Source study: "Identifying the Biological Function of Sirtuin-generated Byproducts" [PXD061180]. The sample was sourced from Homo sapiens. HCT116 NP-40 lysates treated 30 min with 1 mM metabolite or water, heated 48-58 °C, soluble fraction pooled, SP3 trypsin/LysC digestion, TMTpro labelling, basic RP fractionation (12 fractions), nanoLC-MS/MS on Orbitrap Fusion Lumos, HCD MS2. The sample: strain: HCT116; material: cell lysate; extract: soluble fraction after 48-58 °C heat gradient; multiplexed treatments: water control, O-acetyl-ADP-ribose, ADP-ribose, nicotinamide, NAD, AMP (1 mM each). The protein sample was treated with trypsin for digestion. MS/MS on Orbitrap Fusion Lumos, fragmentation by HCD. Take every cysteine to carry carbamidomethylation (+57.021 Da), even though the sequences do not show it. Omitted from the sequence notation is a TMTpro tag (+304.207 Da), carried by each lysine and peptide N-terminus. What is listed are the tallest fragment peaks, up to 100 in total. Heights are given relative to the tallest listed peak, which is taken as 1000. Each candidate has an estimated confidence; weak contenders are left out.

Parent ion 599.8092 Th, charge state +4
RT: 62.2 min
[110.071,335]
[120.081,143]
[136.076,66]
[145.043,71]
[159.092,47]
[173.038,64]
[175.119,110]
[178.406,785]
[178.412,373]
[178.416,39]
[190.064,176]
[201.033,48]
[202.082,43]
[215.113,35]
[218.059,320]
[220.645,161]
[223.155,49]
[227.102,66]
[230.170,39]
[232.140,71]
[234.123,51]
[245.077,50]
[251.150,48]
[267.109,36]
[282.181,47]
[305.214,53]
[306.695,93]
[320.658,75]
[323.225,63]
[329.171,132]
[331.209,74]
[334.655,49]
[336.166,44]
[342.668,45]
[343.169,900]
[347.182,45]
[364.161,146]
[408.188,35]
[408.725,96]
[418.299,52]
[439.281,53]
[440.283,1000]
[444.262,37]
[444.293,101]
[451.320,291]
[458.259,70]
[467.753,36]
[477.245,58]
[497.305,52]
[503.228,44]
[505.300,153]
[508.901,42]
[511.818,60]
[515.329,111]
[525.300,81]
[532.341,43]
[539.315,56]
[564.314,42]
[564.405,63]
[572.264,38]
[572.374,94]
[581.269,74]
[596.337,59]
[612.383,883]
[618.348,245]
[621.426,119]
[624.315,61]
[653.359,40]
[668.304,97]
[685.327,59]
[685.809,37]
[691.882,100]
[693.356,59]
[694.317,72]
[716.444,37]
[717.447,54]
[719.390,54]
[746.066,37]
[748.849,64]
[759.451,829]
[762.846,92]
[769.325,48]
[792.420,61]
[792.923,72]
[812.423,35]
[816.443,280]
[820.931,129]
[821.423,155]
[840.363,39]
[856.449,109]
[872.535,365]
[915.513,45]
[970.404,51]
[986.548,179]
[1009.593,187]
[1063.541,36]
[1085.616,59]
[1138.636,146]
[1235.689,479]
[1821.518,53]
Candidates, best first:
1. CGYAGSNFPEHIFPALVGR (prob. 99%)
Calculated mass: 2395.2068 Da
Matched intensity: 41%
Order taken from the database: C1-Y3, S6-N7
What each peak is: 612.383 -> y6; 759.451 -> y7; 1235.689 -> y11; 872.535 -> y8; 110.071 -> imm(H); 618.348 -> y11^2; 1009.593 -> y9; 505.300 -> y9^2; 364.161 -> int(PEH); 1138.636 -> y10; 120.081 -> imm(F); 820.931 -> y15^2; 515.329 -> y5; 175.119 -> y1; 856.449 -> y16^2; 444.293 -> y4; 691.882 -> y12^2; 306.695 -> y6^2; 762.846 -> b11^2; 331.209 -> y3; 792.923 -> y14^2 M+1; 232.140 -> y2; 136.076 -> imm(Y); 624.315 -> int(PEHIF); 792.420 -> y14^2; 685.327 -> b3; 477.245 -> int(PEHI); 305.214 -> whole tag; 282.181 -> int(PAL); 812.423 -> y15-NH3^2; 215.113 -> y2-NH3